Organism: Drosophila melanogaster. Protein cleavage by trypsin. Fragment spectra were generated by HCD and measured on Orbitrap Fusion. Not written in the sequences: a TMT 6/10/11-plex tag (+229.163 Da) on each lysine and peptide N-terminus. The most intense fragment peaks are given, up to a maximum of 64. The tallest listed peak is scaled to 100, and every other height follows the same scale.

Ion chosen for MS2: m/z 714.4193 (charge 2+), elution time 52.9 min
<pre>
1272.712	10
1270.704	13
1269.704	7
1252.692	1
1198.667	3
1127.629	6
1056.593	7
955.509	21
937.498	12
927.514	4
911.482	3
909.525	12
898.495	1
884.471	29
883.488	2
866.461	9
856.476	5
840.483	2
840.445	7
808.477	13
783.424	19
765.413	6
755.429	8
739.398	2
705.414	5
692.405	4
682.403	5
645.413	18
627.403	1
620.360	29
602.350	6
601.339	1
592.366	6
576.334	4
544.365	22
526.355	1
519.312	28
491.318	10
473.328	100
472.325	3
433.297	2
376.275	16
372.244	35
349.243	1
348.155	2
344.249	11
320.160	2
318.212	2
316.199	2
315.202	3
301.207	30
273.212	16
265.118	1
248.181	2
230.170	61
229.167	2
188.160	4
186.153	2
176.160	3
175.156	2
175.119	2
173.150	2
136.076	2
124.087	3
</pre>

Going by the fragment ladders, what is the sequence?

The neutral mass of the precursor (m/z 714.4193, 2+) is 1426.824 Da.

The y ladder begins at 19.018 (water plus a proton) and is read from the C-terminus:
y1 376.275: +357.257 = K(+229.16)
y2 473.328: +97.053 = P
y3 544.365: +71.037 = A
y4 645.413: +101.048 = T
y5 808.477: +163.064 = Y
y6 909.525: +101.048 = T
y7 1056.593: +147.068 = F
y8 1127.629: +71.036 = A
MH+ exceeds the last y ion by 300.20, corresponding to A with the terminal +229.16

Starting from a proton (1.007), the b series reads from the N-terminus:
b1 301.207: +300.200 = A with the terminal +229.16
b2 372.244: +71.037 = A
b3 519.312: +147.068 = F
b4 620.360: +101.048 = T
b5 783.424: +163.064 = Y
b6 884.471: +101.047 = T
b7 955.509: +71.038 = A
MH+ - H2O - last b ion: 454.31 = possibly K(+229.16) + P (order not shown)

Calculated mass 1426.823 Da; matched peptide AAFTYTAPK.

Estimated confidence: 0.99
Identified fragments: 473.328 = y2; 230.170 = cleaved tag; 372.244 = b2; 301.207 = b1; 620.360 = b4; 884.471 = b6; 519.312 = b3; 544.365 = y3; 955.509 = b7; 783.424 = b5; 645.413 = y4; 376.275 = y1; 273.212 = a1; 808.477 = y5; 909.525 = y6; 937.498 = b7-H2O; 344.249 = a2; 491.318 = a3; 866.461 = b6-H2O; 755.429 = a5; 1056.593 = y7; 1127.629 = y8; 592.366 = a4; 602.350 = b4-H2O; 765.413 = b5-H2O; 856.476 = a6; 705.414 = prec-H2O^2+; 927.514 = a7; 136.076 = Y immonium; 320.160 = int(AFT); 526.355 = y3-H2O; 627.403 = y4-H2O; 265.118 = int(TY)